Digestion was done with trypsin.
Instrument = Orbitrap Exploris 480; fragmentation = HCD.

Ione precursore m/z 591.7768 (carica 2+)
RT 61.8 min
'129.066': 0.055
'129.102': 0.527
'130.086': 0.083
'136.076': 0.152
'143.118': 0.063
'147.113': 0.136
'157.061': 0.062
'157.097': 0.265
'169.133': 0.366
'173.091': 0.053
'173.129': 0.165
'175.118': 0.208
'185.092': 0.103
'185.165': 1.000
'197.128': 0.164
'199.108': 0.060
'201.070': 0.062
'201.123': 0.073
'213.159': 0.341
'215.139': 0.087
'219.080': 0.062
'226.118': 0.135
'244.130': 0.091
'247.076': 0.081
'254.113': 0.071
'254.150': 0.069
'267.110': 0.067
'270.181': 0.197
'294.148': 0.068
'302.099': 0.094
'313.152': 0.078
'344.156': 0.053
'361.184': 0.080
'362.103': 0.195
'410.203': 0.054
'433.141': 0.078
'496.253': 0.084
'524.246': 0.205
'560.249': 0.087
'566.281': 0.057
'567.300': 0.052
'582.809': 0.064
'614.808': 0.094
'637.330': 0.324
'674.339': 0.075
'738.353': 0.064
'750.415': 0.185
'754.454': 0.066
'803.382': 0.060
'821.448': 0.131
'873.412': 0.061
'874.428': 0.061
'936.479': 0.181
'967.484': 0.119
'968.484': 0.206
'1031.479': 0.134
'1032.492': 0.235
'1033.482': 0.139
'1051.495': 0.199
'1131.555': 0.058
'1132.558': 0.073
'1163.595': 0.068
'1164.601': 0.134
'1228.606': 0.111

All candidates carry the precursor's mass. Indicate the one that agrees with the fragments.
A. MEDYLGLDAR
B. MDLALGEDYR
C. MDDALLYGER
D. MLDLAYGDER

Option: C; peptide: MDDALLYGER.

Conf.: very strong
Marked peaks: y(1) 175.118 | y(3) 361.184 | y(4) 524.246 | y(5) 637.330 | y(6) 750.415 | y(7) 821.448 | y(8) 936.479 | y(9) 1051.495 | b(2) 247.076 | b(3) 362.103 | b(4) 433.141 | y(3)-NH3 344.156 | y(9)-H2O 1033.482 | a(2) 219.080 | internal-DDA 302.099 | immonium Y 136.076